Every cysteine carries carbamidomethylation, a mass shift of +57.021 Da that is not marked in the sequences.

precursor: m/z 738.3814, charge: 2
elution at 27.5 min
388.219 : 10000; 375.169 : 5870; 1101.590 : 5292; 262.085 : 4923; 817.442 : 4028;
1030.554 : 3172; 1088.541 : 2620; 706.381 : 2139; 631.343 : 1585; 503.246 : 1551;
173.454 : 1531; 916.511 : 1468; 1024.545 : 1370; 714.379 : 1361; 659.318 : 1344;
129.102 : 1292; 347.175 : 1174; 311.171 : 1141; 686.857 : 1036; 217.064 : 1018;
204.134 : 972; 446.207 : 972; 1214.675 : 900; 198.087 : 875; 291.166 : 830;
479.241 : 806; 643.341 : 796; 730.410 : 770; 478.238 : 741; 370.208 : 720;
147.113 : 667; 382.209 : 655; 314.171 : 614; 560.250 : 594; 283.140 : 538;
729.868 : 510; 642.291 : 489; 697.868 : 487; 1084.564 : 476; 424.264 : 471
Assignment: M(+15.99)NIANVSVKDPSGK (confidence 99%)
Chemical formula: C61H106N18O22S
Calculated monoisotopic mass: 1474.7450 Da
Explained intensity: 86%
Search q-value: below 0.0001
Protein match: Aldehyde ferredoxin oxidoreductase (aor, A0AA86AMM1)
Protein positions: 168-181
Residues the ladder does not order: M1-N2
Ions assigned:
388.219 : 10000 "y4"; 375.169 : 5870 "b3"; 1101.590 : 5292 "y11"; 262.085 : 4923 "b2"; 817.442 : 4028 "y8";
1030.554 : 3172 "y10"; 1088.541 : 2620 "b10"; 706.381 : 2139 "parent-CH4SO 2+"; 631.343 : 1585 "y6"; 503.246 : 1551 "y5";
173.454 : 1531 "none"; 916.511 : 1468 "y9"; 1024.545 : 1370 "b10-CH4SO"; 714.379 : 1361 "none"; 659.318 : 1344 "b6";
129.102 : 1292 "y1-H2O"; 347.175 : 1174 "a3"; 311.171 : 1141 "b3-CH4SO"; 686.857 : 1036 "none"; 217.064 : 1018 "none";
204.134 : 972 "y2"; 446.207 : 972 "b4"; 1214.675 : 900 "y12"; 198.087 : 875 "b2-CH4SO"; 291.166 : 830 "y3";
479.241 : 806 "none"; 643.341 : 796 "none"; 730.410 : 770 "y7"; 478.238 : 741 "none"; 370.208 : 720 "y4-H2O";
147.113 : 667 "y1"; 382.209 : 655 "b4-CH4SO"; 314.171 : 614 "none"; 560.250 : 594 "b5"; 283.140 : 538 "none";
729.868 : 510 "parent-NH3 2+"; 642.291 : 489 "b6-NH3"; 697.868 : 487 "none"; 1084.564 : 476 "y11-NH3"; 424.264 : 471 "none"

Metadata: Organisms in this study: Sulfurospirillum multivorans and Sulfurospirillum cavolei NBRC 109482. Experimental condition: material: cells; extract: crude extract, short SDS gel cleanup. Cleaved with trypsin. For these measurements the instrument was Orbitrap Fusion and fragmentation was done by HCD.